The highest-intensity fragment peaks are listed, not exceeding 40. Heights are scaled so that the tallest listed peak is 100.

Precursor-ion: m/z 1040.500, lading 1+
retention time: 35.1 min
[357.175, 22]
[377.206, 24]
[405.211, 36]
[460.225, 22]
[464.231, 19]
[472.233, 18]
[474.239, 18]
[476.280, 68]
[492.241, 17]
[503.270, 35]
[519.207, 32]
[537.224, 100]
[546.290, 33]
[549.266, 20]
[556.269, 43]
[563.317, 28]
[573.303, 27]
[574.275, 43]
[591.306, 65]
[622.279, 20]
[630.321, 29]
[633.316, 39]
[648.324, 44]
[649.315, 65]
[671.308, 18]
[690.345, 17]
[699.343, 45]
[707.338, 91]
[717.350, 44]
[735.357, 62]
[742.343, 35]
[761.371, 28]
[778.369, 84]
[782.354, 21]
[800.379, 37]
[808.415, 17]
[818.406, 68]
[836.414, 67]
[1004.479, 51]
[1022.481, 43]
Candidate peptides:
* YVAGLSGSTW | almost certain
Mods: none; Elemental formula: C48H69N11O15; Matched intensity: 50%; Measured neutral mass: 1039.493 Da
Identified fragments: y5 = 537.224; y7 = 707.338; y8 = 778.369; b9-H2O = 818.406; b9 = 836.414; b6 = 591.306; b8 = 735.357; b7 = 648.324; b8-H2O = 717.350; p-H2O = 1022.481; y5-H2O = 519.207; b7-H2O = 630.321; a6 = 563.317; b6-H2O = 573.303; a9 = 808.415

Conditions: The material is from Homo sapiens. Sample conditions: material: pleural effusion cells; clinical group: epithelioid malignant pleural mesothelioma; extract: HLA class I peptides (W6/32 immunoprecipitation). The workflow contained no protease digestion step. Acquisition instrument: Bruker Daltonics timsTOF series.